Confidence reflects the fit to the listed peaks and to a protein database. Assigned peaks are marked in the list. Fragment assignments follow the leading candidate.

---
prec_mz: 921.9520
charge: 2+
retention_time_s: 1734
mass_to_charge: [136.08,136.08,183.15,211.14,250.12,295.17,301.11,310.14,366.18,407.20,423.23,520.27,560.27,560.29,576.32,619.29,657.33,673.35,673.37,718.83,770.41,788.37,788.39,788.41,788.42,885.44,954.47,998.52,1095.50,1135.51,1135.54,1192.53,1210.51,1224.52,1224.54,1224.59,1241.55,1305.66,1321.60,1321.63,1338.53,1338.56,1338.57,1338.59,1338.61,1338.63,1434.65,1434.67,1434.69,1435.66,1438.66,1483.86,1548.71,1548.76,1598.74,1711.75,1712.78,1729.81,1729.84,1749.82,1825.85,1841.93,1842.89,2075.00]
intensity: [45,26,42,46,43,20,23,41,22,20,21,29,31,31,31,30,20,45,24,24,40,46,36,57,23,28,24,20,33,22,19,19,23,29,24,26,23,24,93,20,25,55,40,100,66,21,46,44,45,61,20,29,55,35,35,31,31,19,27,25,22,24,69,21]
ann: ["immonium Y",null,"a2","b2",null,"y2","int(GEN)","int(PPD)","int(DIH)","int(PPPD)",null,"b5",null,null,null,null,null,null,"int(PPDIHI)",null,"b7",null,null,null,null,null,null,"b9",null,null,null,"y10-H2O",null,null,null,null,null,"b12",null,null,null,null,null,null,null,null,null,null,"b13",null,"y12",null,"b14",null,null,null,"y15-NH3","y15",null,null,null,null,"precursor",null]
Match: IPPPDIHIDSYGENYL (confidence 99%)
Modified residues: none
Mass error: +3.2 ppm
Bond coverage: 9 of 15

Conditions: The specimen is from Homo sapiens. Sample conditions: run type: fraction series; strain: IHW09072; material: HLA-homozygous B lymphoblastoid cells; medium: RPMI with 15% fetal bovine serum and sodium pyruvate; extract: HLA-DQ-bound peptides (SPVL3 antibody affinity eluate); fraction: RP-HPLC fraction 23. No protease was added before measurement. The instrument in this experiment was TripleTOF 5600.